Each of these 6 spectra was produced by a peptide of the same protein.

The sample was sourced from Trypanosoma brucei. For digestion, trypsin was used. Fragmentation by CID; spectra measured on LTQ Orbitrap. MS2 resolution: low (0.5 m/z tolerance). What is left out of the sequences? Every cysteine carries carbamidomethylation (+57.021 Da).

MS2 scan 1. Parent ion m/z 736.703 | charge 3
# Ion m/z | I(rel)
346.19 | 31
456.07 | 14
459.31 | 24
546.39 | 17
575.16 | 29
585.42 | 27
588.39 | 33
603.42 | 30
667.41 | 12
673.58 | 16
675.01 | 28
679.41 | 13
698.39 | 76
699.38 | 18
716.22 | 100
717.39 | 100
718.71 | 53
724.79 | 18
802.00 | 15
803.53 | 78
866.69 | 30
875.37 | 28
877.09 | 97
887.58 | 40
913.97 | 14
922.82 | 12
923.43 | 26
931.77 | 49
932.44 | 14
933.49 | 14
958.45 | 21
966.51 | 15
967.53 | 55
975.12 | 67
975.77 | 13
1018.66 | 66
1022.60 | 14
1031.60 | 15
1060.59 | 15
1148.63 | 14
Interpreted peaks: y3 +AQK = 346.19, y4 +L = 459.31, y5 +E = 588.39, y6 +E = 717.39, y8 +GI = 887.58, y10^2 +GM[+15.9949] = 546.39, y11 +G = 1148.63, y11^2 = 575.16, y13^2 +AE = 675.01, y14^2 +S = 718.71, y16^2 +IG = 803.53, y17^2 +F = 877.09, y19^2 +PV = 975.12, y20^2 +S = 1018.66, b6 = 603.42, b7 +I = 716.22, b11 = 1060.59, b18^2 = 875.37, b19^2 +L = 932.44, b20^2 +A = 967.53, b21^2 +Q = 1031.60, b6-H2O = 585.42, b7-H2O = 698.39, b17-H2O^2 = 802.00, b18-H2O^2 = 866.69, b20-H2O^2 = 958.45, b21-H2O^2 = 1022.60, b7-H2O iso1 = 699.38
Best hit: TASPVFIGSAEGGM[+15.9949]GIEELAQK [high, 99%]

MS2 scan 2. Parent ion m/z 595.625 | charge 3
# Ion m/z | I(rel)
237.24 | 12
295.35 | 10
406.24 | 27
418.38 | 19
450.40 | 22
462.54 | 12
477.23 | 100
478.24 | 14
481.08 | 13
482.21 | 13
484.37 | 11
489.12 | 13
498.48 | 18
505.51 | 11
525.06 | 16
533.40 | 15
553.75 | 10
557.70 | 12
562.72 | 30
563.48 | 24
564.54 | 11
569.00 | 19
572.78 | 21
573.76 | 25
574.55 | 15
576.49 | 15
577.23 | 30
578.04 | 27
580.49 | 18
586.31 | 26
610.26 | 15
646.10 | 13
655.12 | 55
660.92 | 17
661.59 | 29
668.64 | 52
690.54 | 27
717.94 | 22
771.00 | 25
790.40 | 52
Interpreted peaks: y3 +CAR = 406.24, y4 +A = 477.23, y7 +EAL = 790.40, y12^2 = 668.64, y13^2 +V = 717.94, b5 = 450.40, b6 +C = 610.26, b10^2 = 498.48, b11^2 +E = 562.72, b13^2 +AL = 655.12, b14^2 +A = 690.54, b8-H2O^2 = 418.38, y4 iso1 = 478.24
Best hit: GGVHVCKDAAEALACAR [high, 99%]

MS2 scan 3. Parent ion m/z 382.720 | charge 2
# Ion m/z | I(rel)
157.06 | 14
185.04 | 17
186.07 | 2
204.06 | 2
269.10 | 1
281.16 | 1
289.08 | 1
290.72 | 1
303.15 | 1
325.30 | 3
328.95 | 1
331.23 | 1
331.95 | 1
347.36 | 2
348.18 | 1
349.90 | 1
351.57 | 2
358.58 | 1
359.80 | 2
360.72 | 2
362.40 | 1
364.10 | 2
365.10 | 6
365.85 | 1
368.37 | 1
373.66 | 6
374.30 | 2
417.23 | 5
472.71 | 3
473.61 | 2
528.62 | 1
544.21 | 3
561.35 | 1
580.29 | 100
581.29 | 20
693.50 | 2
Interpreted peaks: y2 +GK = 204.06, y4 +NV = 417.23, y5 +Y = 580.29, y6^2 +L = 347.36, b2 +AL = 185.04, b5-NH3 = 544.21, a2 = 157.06, parent-H2O^2 = 373.66, y5 iso1 = 581.29
Best hit: ALYNVGK [high, 99%]

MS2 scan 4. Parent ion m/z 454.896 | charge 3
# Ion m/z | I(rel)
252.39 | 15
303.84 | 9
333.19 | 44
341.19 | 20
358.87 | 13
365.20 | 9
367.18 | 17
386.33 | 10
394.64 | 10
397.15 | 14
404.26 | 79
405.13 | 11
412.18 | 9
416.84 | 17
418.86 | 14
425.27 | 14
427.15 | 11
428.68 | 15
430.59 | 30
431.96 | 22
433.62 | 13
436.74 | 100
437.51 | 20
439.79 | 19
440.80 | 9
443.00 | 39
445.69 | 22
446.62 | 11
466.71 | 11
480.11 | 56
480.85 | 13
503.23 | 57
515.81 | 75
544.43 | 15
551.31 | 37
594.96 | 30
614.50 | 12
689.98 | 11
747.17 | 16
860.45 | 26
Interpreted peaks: y3 +ASR = 333.19, y4 +A = 404.26, y5 +V = 503.23, y5^2 = 252.39, y11^2 = 544.43, b7 = 747.17, b8 +I = 860.45, b8^2 = 430.59, b9^2 +V = 480.11, b10^2 +A = 515.81, b11^2 +A = 551.31, b12^2 +S = 594.96, b7-H2O^2 = 365.20, y4 iso1 = 405.13
Best hit: CDTIAEGIVAASR [high, 99%]

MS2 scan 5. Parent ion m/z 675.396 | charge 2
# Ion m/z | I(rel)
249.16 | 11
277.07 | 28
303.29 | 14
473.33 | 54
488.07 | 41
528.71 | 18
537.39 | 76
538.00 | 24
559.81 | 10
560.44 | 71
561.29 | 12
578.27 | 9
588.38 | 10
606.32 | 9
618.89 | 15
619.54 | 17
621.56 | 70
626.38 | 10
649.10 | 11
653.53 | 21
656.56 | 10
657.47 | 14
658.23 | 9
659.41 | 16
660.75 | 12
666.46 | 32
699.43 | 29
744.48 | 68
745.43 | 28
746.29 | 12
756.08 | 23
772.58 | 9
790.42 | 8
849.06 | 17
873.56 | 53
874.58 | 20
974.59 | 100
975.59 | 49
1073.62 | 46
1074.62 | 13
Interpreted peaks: y2 +KR = 303.29, y4 +GI = 473.33, y5 +S = 560.44, y7 +AI = 744.48, y8 +E = 873.56, y9 +T = 974.59, y9^2 = 488.07, y10 +V = 1073.62, y10^2 = 537.39, y11^2 +Y = 618.89, b2 +LY = 277.07, b5 +VTE = 606.32, b7 +AI = 790.42, b6-H2O = 659.41, a2 = 249.16, a5 = 578.27, b5-H2O or b11^2 = 588.38, parent-H2O^2 = 666.46, y5 iso1 = 561.29, y7 iso1 = 745.43, y8 iso1 = 874.58, y9 iso1 = 975.59, y10 iso1 = 1074.62
Best hit: LYVTEAISGIKR [high, 99%]

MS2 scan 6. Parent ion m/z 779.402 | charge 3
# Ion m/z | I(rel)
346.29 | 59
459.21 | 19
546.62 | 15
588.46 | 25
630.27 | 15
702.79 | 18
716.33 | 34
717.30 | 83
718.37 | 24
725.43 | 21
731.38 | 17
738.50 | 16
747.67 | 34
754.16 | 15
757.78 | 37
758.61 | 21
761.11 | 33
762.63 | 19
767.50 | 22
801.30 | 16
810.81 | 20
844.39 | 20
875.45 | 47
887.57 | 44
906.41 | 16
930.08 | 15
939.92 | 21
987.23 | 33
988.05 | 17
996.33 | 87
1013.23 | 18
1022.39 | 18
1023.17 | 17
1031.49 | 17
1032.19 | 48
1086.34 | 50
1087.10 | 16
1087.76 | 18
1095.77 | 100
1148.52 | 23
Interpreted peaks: y3 +AQK = 346.29, y4 +L = 459.21, y5 +E = 588.46, y6 +E = 717.30, y8 +GI = 887.57, y11 +GGM[+15.9949] = 1148.52, b7 = 731.38, b8 +I = 844.39, b15^2 = 725.43, b16^2 +G = 754.16, b17^2 +I = 810.81, b19^2 +EE = 939.92, b20^2 +L = 996.33, b21^2 +A = 1031.49, b22^2 +Q = 1095.77, y12-H2O^2 = 630.27, b15-H2O^2 = 716.33, b20-H2O^2 = 987.23
Best hit: KTASPVFIGSAEGGM[+15.9949]GIEELAQK [high, 99%]

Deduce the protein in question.
Succinate--CoA ligase [ADP-forming] subunit beta, mitochondrial (Tb10.6k15.3250, Q38AM2).

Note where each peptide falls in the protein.
GGVHVCKDAAEALACAR (173-189), LYVTEAISGIKR (211-222), KTASPVFIGSAEGGMGIEELAQK (233-255), TASPVFIGSAEGGMGIEELAQK (234-255), ALYNVGK (299-305), CDTIAEGIVAASR (441-453).

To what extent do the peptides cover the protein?
The sequence coverage is 72 of 506 residues, equal to 14%.